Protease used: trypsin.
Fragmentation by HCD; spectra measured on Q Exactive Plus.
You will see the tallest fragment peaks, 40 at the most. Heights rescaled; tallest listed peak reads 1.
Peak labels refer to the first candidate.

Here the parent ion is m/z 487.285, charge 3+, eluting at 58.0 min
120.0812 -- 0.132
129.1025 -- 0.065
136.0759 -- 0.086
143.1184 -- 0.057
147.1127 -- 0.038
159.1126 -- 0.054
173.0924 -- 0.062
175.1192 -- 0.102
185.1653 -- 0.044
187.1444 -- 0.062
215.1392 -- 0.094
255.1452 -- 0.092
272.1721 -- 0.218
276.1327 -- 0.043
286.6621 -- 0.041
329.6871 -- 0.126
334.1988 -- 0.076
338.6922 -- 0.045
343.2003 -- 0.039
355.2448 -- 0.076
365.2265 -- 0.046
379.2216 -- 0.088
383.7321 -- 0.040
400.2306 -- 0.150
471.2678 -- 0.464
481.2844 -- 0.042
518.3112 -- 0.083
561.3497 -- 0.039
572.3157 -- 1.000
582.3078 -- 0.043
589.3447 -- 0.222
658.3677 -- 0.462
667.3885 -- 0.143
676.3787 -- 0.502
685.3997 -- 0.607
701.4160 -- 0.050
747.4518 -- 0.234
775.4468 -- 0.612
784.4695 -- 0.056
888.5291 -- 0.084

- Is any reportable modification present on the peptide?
  The answer is no.

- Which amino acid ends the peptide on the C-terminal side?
  R = arginine.

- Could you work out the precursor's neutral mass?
  The expression (m/z − 1.00728) × 3 evaluates to 1458.833 Da.

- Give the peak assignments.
  - immonium Y, 136.0759
- TA internal, 173.0924
- y1, 175.1192
- LT-CO internal, 187.1444
- LT internal, 215.1392
- y2-NH3, 255.1452
- y2, 272.1721
- y5++, 286.6621
- b6-H2O++, 329.6871
- y6-H2O++, 334.1988
- b6++, 338.6922
- y6++, 343.2003
- b3, 355.2448
- b7-H2O++, 379.2216
- y7-H2O++, 383.7321
- y3, 400.2306
- y4, 471.2678
- p-H2O+++, 481.2844
- b4, 518.3112
- a5, 561.3497
- y5, 572.3157
- b5, 589.3447
- b6-H2O, 658.3677
- y6-H2O, 667.3885
- b6, 676.3787
- y6, 685.3997
- a7, 747.4518
- b7, 775.4468
- y7, 784.4695
- b8, 888.5291

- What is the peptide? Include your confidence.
    RVVYASVLTAQPR, probability 99%

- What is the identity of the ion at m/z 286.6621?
  m/z 286.6621 is labelled y5++, which refers to the last 5 residues (TAQPR), charge 2+.

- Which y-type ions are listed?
  y1, y2, y3, y4, y5, y6 and y7.

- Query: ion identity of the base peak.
  The peak at m/z 572.3157 comes from y5, that is, the last 5 residues (TAQPR), charge 1+.

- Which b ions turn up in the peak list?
  b3, b4, b5, b6, b7 and b8.